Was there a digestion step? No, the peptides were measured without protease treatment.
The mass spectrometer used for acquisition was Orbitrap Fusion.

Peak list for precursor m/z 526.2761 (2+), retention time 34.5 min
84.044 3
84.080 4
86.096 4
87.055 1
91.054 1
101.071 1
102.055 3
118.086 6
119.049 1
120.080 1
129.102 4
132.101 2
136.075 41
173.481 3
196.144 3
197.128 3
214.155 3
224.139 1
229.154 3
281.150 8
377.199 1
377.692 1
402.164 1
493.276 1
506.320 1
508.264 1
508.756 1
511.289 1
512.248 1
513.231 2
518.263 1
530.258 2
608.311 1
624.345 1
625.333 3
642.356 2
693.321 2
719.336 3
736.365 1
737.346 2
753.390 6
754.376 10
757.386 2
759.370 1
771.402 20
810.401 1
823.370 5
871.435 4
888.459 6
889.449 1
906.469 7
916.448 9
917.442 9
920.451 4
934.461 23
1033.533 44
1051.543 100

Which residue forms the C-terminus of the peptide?
Valine, i.e. V.

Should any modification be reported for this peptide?
Nope.

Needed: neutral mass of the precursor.
From (m/z − 1.00728) × 2 we get 1050.538 Da.

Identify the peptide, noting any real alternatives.
QLKGTNEYV [0.98]

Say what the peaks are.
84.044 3 imm(E-H2O)
84.080 4 imm(K-NH3)
86.096 4 imm(L/I)
87.055 1 imm(N)
91.054 1 ?
101.071 1 a1
102.055 3 imm(E)
118.086 6 y1
119.049 1 ?
120.080 1 ?
129.102 4 ?
132.101 2 ?
136.075 41 imm(Y)
173.481 3 ?
196.144 3 ?
197.128 3 ?
214.155 3 a2
224.139 1 b2-H2O
229.154 3 ?
281.150 8 y2
377.199 1 b7-H2O 2+
377.692 1 b7-NH3 2+
402.164 1 int(GTNE)
493.276 1 ?
506.320 1 ?
508.264 1 ?
508.756 1 ?
511.289 1 b5-NH3
512.248 1 ?
513.231 2 ?
518.263 1 ?
530.258 2 ?
608.311 1 ?
624.345 1 b6-H2O
625.333 3 b6-NH3
642.356 2 b6
693.321 2 ?
719.336 3 ?
736.365 1 ?
737.346 2 ?
753.390 6 b7-H2O
754.376 10 b7-NH3
757.386 2 ?
759.370 1 ?
771.402 20 b7
810.401 1 y7
823.370 5 ?
871.435 4 ?
888.459 6 ?
889.449 1 ?
906.469 7 a8
916.448 9 b8-H2O
917.442 9 b8-NH3
920.451 4 ?
934.461 23 b8
1033.533 44 ?
1051.543 100 precursor

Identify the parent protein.
Protocadherin Fat 4 (FAT4, Q6V0I7), residues 3287 to 3295.

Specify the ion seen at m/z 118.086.
At m/z 118.086: y1, corresponding to the last residue (V), charge 1+.

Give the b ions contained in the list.
b6, b7 and b8.

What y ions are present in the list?
y1, y2 and y7.